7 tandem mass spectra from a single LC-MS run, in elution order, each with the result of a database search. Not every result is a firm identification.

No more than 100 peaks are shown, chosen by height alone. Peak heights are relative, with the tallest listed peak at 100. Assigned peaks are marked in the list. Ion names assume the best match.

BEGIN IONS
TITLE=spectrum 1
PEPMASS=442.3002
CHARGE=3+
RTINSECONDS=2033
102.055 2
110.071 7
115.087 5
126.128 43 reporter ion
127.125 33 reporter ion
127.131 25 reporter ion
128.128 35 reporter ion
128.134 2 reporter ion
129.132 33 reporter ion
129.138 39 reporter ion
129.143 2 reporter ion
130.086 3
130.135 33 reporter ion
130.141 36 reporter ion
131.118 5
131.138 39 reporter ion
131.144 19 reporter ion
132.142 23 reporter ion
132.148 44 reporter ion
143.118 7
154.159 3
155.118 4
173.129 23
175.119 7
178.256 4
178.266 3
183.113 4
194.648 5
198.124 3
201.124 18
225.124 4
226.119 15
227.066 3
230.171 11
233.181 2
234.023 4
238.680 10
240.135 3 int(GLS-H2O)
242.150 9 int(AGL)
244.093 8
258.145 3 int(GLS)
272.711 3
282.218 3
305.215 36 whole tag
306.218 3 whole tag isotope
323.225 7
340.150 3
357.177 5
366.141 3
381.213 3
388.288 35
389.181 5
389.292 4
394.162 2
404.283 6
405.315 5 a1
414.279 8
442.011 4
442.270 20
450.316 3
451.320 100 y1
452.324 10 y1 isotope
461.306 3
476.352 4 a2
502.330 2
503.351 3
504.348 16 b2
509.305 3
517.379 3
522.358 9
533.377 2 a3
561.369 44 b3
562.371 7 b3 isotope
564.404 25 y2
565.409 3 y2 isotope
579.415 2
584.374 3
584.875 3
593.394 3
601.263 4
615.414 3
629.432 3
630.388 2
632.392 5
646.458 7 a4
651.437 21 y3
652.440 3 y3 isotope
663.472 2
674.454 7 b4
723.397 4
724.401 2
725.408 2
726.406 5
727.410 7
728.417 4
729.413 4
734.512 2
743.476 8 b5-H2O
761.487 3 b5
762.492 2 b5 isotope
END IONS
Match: K[+304.2071]AGLSLK[+304.2071]
Conf.: tentative, 55%
Precursor neutral mass: 1323.879 Da

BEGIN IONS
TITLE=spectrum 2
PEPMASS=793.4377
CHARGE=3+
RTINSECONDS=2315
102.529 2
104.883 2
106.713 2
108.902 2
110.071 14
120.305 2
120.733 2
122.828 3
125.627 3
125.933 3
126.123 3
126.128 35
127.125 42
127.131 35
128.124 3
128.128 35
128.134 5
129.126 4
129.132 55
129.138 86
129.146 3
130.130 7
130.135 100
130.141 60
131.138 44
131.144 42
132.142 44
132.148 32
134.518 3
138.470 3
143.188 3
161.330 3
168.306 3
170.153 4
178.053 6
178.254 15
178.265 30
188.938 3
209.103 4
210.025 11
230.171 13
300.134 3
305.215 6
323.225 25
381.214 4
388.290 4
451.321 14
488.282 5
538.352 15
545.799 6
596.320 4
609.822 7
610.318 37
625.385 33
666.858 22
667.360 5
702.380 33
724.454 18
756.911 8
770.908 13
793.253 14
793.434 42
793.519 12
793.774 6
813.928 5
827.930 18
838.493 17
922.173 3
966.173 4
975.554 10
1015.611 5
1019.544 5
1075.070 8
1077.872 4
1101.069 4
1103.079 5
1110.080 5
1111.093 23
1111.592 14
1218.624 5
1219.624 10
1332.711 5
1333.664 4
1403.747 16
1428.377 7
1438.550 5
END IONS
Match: no reliable match
Precursor neutral mass: 2377.291 Da

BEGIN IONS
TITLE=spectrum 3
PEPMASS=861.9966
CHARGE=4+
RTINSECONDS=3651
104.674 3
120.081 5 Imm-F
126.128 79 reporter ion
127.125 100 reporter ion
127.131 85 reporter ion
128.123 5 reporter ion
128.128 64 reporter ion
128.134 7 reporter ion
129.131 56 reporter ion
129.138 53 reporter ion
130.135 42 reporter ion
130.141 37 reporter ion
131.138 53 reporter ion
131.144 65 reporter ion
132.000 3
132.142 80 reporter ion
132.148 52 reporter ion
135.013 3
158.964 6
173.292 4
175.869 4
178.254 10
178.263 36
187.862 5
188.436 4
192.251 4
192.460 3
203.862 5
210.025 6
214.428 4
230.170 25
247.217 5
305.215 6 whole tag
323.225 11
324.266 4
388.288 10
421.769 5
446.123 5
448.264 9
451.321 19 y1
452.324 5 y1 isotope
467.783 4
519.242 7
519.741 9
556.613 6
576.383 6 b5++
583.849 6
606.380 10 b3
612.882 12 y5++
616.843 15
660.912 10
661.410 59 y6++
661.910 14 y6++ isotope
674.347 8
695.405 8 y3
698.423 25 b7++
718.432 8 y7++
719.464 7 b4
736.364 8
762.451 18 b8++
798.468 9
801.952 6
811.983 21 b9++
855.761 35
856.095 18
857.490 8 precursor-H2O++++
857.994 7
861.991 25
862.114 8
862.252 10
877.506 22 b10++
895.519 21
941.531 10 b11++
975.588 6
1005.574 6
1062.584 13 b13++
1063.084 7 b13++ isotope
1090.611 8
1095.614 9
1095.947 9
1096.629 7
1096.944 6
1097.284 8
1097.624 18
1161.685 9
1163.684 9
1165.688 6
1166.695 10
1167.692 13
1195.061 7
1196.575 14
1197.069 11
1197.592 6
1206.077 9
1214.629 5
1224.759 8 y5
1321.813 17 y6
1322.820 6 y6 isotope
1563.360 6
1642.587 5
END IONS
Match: [+304.2071]-TVTIK[+304.2071]EDQVMQQNPPK[+304.2071]FD[-18.0106]K[+304.2071]
Conf.: good, 90%
PTMs: a TMTpro tag on the N-terminus, a TMTpro tag on K5, a TMTpro tag on K16, dehydration on D18 and a TMTpro tag on K19
Calculated monoisotopic mass: 3443.9593 Da
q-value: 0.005
Species: Mus musculus
Precursor neutral mass: 3443.957 Da

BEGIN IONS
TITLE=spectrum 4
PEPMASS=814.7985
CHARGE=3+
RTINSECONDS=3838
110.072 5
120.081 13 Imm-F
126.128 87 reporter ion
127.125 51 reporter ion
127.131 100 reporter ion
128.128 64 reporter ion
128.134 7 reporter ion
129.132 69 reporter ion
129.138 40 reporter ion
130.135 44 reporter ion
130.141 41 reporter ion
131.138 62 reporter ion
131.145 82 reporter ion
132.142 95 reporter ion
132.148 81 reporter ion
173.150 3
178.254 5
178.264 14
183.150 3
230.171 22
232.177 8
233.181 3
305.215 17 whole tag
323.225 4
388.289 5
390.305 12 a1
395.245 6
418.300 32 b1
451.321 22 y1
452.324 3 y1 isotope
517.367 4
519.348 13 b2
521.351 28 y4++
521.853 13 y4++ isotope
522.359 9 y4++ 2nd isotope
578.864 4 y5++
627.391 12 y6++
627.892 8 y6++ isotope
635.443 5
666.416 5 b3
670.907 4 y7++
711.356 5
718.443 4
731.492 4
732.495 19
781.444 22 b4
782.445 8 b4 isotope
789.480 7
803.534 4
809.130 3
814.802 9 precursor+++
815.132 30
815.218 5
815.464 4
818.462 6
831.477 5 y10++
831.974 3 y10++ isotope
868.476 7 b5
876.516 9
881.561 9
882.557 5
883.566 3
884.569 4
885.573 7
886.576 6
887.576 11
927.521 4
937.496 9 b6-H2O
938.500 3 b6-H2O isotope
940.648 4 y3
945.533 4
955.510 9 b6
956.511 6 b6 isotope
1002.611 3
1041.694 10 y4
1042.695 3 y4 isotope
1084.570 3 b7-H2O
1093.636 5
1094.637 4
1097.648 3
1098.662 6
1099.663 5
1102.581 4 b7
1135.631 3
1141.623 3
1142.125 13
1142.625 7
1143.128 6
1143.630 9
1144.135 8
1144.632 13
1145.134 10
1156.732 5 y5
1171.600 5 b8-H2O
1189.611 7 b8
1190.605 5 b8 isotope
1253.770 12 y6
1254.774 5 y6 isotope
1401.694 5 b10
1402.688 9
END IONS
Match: [+304.2071]-LTFDSSFSPN[+0.9840]TGK[+304.2071]K[+304.2071]
Conf.: firm, 99%
PTMs: a TMTpro tag on the N-terminus, deamidation on N10, a TMTpro tag on K13 and a TMTpro tag on K14
Calculated monoisotopic mass: 2441.3624 Da
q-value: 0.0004
Species: Mus musculus
Precursor neutral mass: 2441.374 Da

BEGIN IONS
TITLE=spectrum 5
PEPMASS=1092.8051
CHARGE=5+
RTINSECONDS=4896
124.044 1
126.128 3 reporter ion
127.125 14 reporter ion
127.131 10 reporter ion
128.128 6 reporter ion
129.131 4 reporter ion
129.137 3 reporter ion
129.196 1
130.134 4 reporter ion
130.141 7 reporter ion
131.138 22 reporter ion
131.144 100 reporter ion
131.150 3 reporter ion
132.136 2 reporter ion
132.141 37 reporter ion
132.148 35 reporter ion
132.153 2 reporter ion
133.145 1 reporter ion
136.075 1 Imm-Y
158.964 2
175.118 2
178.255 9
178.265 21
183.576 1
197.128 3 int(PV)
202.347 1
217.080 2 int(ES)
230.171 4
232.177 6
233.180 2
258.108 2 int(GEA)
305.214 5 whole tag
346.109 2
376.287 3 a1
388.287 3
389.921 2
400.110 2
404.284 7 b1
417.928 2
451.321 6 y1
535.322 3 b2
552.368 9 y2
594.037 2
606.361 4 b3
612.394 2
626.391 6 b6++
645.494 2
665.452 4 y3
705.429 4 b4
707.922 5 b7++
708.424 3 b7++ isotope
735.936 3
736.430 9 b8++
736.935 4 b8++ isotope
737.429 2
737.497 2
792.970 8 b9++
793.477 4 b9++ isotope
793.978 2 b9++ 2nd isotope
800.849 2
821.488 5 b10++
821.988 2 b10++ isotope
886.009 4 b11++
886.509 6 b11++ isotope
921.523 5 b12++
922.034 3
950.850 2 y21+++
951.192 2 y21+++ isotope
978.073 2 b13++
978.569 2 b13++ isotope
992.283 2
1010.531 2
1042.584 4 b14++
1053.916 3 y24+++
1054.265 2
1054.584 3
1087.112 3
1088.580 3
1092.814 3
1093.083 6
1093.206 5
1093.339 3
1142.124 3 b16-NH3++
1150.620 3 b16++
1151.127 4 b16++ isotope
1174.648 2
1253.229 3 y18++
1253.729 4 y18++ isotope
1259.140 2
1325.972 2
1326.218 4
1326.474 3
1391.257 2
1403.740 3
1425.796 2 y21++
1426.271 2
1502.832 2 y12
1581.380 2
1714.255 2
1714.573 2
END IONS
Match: [+304.2071]-VMAVNK[+304.2071]YGIGEALESEPVIAC[+57.0215]NPYK[+304.2071]RPGPPSTPEASAITK[+304.2071] isolated at M+1
Conf.: tentative, 60%
Next best: [+304.2071]-VMAVNK[+304.2071]YGIGEALESEPVIAC[+57.0215]N[+0.9840]PYK[+304.2071]RPGPPSTPEASAITK[+304.2071] - tentative, 40%
The extra dalton could be deamidation or an isotope peak.
Species: Mus musculus
Precursor neutral mass: 5458.989 Da (M+1 peak)

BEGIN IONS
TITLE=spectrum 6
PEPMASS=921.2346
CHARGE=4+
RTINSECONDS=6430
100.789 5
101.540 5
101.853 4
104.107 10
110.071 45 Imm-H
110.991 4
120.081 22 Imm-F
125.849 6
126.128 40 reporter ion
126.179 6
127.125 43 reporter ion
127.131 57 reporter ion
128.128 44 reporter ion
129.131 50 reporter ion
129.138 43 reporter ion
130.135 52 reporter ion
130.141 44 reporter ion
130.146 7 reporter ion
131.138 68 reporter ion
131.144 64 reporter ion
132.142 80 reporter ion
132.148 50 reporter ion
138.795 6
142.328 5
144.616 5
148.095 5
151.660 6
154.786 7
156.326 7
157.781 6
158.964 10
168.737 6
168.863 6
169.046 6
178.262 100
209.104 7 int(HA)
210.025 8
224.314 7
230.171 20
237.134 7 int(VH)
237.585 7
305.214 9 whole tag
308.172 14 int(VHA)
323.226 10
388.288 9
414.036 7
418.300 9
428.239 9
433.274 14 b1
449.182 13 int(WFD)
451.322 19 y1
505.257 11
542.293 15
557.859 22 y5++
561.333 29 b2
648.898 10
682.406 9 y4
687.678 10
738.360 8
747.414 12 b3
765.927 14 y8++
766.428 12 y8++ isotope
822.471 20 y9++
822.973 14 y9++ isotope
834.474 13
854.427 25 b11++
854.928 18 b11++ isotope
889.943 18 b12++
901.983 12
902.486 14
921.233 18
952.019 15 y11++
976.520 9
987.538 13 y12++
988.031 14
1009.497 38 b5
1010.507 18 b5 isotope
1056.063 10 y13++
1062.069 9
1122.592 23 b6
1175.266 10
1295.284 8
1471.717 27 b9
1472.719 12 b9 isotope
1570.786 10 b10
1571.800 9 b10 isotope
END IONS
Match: [+304.2071]-QQWFDLFSDVHAVC[+57.0215]LWDDK[+304.2071]GSSK[+304.2071] isolated at M+1
Conf.: firm, 99%
PTMs: a TMTpro tag on the N-terminus, carbamidomethylation on C14, a TMTpro tag on K19 and a TMTpro tag on K23
Calculated monoisotopic mass: 3679.8915 Da
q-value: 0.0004
Species: Mus musculus
Precursor neutral mass: 3680.909 Da (M+1 peak)

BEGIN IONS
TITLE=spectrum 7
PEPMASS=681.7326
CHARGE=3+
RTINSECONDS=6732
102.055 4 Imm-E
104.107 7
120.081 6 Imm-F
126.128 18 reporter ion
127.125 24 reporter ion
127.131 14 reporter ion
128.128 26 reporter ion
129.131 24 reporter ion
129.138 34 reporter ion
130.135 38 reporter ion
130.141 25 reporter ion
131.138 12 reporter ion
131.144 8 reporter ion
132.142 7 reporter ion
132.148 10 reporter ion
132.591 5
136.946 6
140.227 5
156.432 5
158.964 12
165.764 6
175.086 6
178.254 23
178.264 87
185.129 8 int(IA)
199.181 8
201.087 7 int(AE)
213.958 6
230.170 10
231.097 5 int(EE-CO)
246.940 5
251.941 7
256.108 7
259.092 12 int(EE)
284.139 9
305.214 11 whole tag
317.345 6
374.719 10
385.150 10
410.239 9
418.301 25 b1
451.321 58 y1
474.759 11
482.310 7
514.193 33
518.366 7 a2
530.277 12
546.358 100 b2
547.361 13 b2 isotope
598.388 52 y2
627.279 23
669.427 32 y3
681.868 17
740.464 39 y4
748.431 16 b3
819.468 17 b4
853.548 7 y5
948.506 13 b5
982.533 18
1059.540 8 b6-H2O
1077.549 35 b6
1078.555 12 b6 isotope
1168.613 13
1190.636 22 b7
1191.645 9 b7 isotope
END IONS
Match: [+304.2071]-IQW[+15.9949]AEELIAAFK[+304.2071]
Conf.: good, 90%
PTMs: a TMTpro tag on the N-terminus, oxidation on W3 and a TMTpro tag on K12
Calculated monoisotopic mass: 2042.1698 Da
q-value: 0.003
Precursor neutral mass: 2042.176 Da

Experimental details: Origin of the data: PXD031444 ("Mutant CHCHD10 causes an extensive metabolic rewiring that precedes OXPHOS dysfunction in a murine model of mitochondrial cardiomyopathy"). The sample was taken from Mus musculus. Experimental condition: material: heart. Protease for the digest: trypsin. Instrument: Orbitrap Fusion Lumos (fragmentation by HCD).